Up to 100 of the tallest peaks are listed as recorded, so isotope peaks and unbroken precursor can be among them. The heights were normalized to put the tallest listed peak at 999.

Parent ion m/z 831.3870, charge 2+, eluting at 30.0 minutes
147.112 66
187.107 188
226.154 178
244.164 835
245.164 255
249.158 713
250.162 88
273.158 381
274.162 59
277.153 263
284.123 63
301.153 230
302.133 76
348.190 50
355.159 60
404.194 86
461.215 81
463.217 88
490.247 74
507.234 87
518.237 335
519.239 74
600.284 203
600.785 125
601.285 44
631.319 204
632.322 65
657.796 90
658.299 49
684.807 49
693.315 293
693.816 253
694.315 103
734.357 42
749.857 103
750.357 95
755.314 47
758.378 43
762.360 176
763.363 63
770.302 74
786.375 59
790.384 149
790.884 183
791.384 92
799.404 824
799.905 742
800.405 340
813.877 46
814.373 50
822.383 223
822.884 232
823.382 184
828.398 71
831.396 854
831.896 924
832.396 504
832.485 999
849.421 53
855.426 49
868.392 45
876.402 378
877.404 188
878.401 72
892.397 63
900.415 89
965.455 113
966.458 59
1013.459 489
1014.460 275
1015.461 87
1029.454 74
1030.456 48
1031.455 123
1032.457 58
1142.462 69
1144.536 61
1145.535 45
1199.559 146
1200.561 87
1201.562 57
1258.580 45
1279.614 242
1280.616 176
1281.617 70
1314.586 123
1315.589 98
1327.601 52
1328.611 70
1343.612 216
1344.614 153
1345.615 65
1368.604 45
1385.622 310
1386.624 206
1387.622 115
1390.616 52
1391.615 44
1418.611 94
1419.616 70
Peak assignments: 147.112 (y1+), 244.164 (y2+), 404.194 (y3+), 461.215 (y4+), 518.237 (y5+), 631.319 (y6+), 762.360 (y7+), 876.402 (y8+), 1013.459 (y9+), 507.234 (y9++), 1199.559 (y10+), 600.284 (y10++), 1314.586 (y11+), 657.796 (y11++), 1385.622 (y12+), 693.315 (y12++), 749.857 (y13++), 277.153 (b2+), 348.190 (b3+), 463.217 (b4+), 786.375 (b6+), 900.415 (b7+), 1031.455 (b8+), 1144.536 (b9+), 1258.580 (b11+), 1418.611 (b12+), 226.154 (y2-H2O+), 1368.604 (y12-NH3+), 684.807 (y12-NH3++), 249.158 (a2+), 758.378 (a6+), 1390.616 (a12+), 822.383 (precursor-H2O++), 302.133 (internal DK[Carboxymethyl]), 250.162 (a2+ isotope), 519.239 (y5+ isotope), 600.785 (y10++ isotope), 601.285 (y10++ 2nd isotope), 632.322 (y6+ isotope), 658.299 (y11++ isotope), 693.816 (y12++ isotope), 694.315 (y12++ 2nd isotope), 750.357 (y13++ isotope), 763.363 (y7+ isotope), 822.884 (precursor-H2O++ isotope), 823.382 (precursor-H2O++ 2nd isotope), 877.404 (y8+ isotope), 878.401 (y8+ 2nd isotope), 1014.460 (y9+ isotope), 1015.461 (y9+ 2nd isotope), 1032.457 (b8+ isotope), 1145.535 (b9+ isotope), 1200.561 (y10+ isotope), 1201.562 (y10+ 2nd isotope), 1315.589 (y11+ isotope), 1386.624 (y12+ isotope), 1387.622 (y12+ 2nd isotope), 1391.615 (a12+ isotope), 1419.616 (b12+ isotope)
Peptide call: YIADK[Carboxymethyl]HNMLGGC[Carbamidomethyl]PK
Confidence in the match: medium, 75%
Also possible: something unlisted (very low, 25%)
Observed mass: 1660.759 Da

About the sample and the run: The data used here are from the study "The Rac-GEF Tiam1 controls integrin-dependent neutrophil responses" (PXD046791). Taxonomy: Mus musculus. The study asks how the Rac-GEF Tiam1 controls neutrophil adhesion, migration and effector responses. Proteins binding nucleotide-free GST-Rac1-G15A were pulled down from fMLP-stimulated wild type and Tiam1 knockout mouse neutrophils and identified by mass spectrometry. Sample details: material: neutrophils; treatment: fMLP; bait GST-Rac1-G15A; extract: GST-Rac1-G15A pull-down, high-pH reversed-phase fractions. Proteolytic enzyme: trypsin. Which instrument and fragmentation? Orbitrap Fusion Lumos and HCD.